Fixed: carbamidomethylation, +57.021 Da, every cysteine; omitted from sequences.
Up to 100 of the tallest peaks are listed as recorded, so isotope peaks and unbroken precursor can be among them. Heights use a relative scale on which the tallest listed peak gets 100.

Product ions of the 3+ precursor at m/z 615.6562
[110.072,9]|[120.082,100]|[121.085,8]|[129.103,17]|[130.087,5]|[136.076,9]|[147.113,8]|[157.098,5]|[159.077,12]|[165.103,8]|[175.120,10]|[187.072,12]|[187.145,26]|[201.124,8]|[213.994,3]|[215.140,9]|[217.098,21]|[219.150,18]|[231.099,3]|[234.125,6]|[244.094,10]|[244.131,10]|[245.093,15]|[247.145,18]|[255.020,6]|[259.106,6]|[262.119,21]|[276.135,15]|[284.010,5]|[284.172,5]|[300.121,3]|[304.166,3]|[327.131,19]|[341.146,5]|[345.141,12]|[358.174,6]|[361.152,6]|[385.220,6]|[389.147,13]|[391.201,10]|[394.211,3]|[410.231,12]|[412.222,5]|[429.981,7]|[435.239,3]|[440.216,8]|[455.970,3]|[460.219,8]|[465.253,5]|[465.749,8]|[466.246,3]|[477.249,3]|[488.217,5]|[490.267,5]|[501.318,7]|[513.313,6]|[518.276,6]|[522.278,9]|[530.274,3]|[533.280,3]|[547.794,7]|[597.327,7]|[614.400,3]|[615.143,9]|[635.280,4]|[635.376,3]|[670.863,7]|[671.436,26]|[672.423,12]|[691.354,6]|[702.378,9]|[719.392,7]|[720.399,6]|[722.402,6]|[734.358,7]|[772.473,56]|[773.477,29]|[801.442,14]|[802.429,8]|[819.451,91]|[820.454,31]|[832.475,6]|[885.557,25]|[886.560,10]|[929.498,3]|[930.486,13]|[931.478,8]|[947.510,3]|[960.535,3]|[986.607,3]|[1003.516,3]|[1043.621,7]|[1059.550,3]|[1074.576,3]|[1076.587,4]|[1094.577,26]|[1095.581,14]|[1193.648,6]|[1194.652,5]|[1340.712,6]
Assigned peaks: 110.072 -> imm H | 120.082 -> imm F | 121.085 -> imm F 13C | 129.103 -> y1-H2O | 130.087 -> y1-NH3 | 147.113 -> y1 | 157.098 -> internal-GV | 201.124 -> internal-SL | 219.150 -> internal-VF-CO | 234.125 -> a2 | 244.131 -> internal-SGV | 245.093 -> b2-NH3 | 247.145 -> internal-VF | 259.106 -> internal-NSG | 262.119 -> b2 | 276.135 -> internal-FQ | 284.172 -> y2 | 304.166 -> internal-GVF | 358.174 -> internal-NSGV | 385.220 -> y3 | 389.147 -> b4-NH3 | 391.201 -> internal-SGVF | 394.211 -> internal-FVF | 410.231 -> y7^2 | 435.239 -> internal-PSLH | 460.219 -> internal-FQPS | 465.253 -> y8-H2O^2 | 465.749 -> y8-NH3^2 | 466.246 -> y8-NH3^2 13C | 488.217 -> b5-NH3 | 522.278 -> y4 | 547.794 -> y9^2 | 597.327 -> y10^2 | 635.280 -> b6-NH3 | 670.863 -> y11^2 | 722.402 -> y6 | 734.358 -> b7-NH3 | 801.442 -> y7-H2O | 802.429 -> y7-NH3 | 819.451 -> y7 | 820.454 -> y7 13C | 929.498 -> y8-H2O | 930.486 -> y8-NH3 | 947.510 -> y8 | 1094.577 -> y9 | 1095.581 -> y9 13C | 1193.648 -> y10 | 1194.652 -> y10 13C | 1340.712 -> y11
Possible peptides:
#1 FNSGVFVFQPSLHTHK (very high, 99%)
Formula: C87H125N23O22
Precursor error: +5.3 ppm
Matched intensity: 57%
Taxon: Homo sapiens
Residues whose order the peaks leave open: F1-N2, S3-V5, S11-L12

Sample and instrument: Sample: Homo sapiens. The peptide ions were fragmented by HCD.